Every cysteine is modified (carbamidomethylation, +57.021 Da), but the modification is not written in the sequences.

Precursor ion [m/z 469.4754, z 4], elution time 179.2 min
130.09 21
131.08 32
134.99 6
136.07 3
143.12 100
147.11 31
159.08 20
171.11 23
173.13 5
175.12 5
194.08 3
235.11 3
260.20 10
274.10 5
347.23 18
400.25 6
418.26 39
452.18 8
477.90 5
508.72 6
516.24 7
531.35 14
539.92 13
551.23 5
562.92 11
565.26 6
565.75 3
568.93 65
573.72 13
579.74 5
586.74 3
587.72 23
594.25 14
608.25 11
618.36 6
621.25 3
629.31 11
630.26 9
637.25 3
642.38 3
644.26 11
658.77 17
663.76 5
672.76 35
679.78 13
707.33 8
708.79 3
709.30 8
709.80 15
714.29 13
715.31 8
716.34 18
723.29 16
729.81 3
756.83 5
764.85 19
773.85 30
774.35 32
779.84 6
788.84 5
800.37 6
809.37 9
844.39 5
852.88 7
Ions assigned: none
What it could be: unknown

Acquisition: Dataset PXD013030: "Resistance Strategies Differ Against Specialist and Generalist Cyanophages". The sample: organism: Synechococcus; treatment: cyanophage infection. For digestion, trypsin was used. Instrument and fragmentation method: Q Exactive, HCD.